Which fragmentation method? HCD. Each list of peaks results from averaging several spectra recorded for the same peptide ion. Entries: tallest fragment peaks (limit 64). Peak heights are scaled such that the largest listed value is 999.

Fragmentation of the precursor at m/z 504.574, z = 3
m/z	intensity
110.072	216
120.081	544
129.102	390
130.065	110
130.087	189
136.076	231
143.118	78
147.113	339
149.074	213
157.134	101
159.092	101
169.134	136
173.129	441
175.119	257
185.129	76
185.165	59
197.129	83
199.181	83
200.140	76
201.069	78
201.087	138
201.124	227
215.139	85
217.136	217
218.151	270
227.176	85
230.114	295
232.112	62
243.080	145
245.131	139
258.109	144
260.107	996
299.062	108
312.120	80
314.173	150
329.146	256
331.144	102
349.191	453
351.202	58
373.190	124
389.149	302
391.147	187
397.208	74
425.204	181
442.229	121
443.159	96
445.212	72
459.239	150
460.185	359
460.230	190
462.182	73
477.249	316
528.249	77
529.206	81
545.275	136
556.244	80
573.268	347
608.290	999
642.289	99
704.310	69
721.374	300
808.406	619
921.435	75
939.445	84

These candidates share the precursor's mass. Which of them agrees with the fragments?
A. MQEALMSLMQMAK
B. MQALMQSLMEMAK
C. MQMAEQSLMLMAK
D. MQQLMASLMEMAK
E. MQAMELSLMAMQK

Best fit: A
b and y ion matches: 13 for A, 5 for B, 7 for C, 4 for D and 9 for E.

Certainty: very strong, 99%
Peak annotations:
y1-H2O: 129.102
y1-NH3: 130.087
y1: 147.113
int. AL-CO: 157.134
int. AL: 185.129
y2-H2O: 200.140
int. EA: 201.087
y2-NH3: 201.124
int. LM-CO: 217.136
y2: 218.151
int. QE-CO: 230.114
a2: 232.112
b2-NH3: 243.080
int. LM: 245.131
int. QE: 258.109
b2: 260.107
int. EAL: 314.173
int. QEA: 329.146
int. QMA: 331.144
y3: 349.191
int. LMQ: 373.190
b3: 389.149
int. MQM: 391.147
int. QEAL: 442.229
b4-NH3: 443.159
int. EALM: 445.212
y4-H2O: 459.239
b4: 460.185
int. MQMA: 462.182
y4: 477.249
a5: 545.275
b5-NH3: 556.244
b5: 573.268
y5: 608.290
b6: 704.310
y6: 721.374
y7: 808.406
y8-H2O: 921.435
y8: 939.445